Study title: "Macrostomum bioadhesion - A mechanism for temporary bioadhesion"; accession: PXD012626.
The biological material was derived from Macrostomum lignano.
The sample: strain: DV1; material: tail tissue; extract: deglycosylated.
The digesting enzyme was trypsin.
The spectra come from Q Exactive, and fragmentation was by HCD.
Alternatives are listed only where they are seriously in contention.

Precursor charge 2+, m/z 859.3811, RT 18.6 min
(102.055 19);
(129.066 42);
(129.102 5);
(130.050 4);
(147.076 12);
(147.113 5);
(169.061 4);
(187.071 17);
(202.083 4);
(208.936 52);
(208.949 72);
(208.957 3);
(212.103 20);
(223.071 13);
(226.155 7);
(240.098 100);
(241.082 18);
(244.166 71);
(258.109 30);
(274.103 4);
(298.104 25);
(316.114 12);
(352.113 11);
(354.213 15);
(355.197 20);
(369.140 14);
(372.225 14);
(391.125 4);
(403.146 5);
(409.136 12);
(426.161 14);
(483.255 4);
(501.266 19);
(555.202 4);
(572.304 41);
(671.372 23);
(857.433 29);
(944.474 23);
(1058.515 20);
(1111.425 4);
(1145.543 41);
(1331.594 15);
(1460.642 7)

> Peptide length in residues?
The peptide has 16 residues.

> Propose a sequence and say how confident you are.
- EQEGESNSGEVAEQPK: 0.99

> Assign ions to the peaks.
- 147.113: y(1) +K
- 244.166: y(2) +P
- 372.225: y(3) +Q
- 501.266: y(4) +E
- 572.304: y(5) +A
- 671.372: y(6) +V
- 857.433: y(8) +GE
- 944.474: y(9) +S
- 1058.515: y(10) +N
- 1145.543: y(11) +S
- 1460.642: y(14) +EGE
- 258.109: b(2) +EQ
- 129.102: y(1)-H2O
- 226.155: y(2)-H2O
- 354.213: y(3)-H2O
- 355.197: y(3)-NH3
- 483.255: y(4)-H2O
- 240.098: b(2)-H2O
- 241.082: b(2)-NH3
- 369.140: b(3)-H2O
- 426.161: b(4)-H2O
- 555.202: b(5)-H2O
- 102.055: a(1)
- 169.061: int. EG-H2O
- 187.071: int. EG
- 202.083: int. SN
- 274.103: int. GES
- 298.104: int. EGE-H2O
- 316.114: int. EGE
- 403.146: int. EGES

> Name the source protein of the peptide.
Death-associated protein 1 (A0A1I8HH18), residues 51 to 66; it is shared, with other genes numbering 3.

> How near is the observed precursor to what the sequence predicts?
Calculated m/z 859.3792 implies an error of +2.2 ppm.